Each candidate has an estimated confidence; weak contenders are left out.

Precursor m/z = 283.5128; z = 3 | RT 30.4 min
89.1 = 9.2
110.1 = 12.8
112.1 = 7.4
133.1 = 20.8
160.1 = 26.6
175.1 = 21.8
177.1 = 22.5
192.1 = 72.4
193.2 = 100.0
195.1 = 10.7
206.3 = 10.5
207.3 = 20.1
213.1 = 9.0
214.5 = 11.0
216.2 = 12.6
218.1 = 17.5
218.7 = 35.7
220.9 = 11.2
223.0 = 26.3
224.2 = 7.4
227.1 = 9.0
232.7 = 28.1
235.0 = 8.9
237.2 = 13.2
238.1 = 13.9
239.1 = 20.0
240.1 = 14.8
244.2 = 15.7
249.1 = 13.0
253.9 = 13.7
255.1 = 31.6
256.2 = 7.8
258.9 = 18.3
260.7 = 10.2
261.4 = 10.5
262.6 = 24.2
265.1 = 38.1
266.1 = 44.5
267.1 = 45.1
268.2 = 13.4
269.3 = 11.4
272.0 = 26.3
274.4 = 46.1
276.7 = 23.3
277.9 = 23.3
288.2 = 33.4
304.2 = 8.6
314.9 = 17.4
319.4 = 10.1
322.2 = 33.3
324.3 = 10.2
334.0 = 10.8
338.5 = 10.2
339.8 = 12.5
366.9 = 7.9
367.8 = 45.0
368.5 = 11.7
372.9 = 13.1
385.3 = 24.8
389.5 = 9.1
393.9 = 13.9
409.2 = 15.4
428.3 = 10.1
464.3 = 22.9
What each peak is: 193.2 [y3++] | 288.2 [y2+] | 232.7 [b4++] | 385.3 [y3+] | 464.3 [b4+] | 175.1 [y1+] | 110.1 [imm H] | 339.8 [y5++] | 389.5 [y6++]
Top candidate: AVRHPLR, probability 0.99
Modifications: none
Error: +3.0 ppm
Cleavages seen: 5 of 6
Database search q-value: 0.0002
Protein match: GTP cyclohydrolase FolE2 (folE2, A0A1E7Z0W6)
Measured neutral mass: 847.517 Da
Order not fixed by the main ion series: R3-H4

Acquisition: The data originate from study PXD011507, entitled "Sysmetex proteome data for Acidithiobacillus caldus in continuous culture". Species: Acidithiobacillus caldus. Experimental condition: strain: DSM 8584; genome: GCF_000175575.2; setting: axenic continuous culture, 38 °C; medium: Mackintosh basal salt medium with 5 mM potassium tetrathionate, pH 2.0. Protease: trypsin. Acquisition details: instrument LTQ Orbitrap Elite, fragmentation CID. Fragment m/z values are accurate only to about 0.5.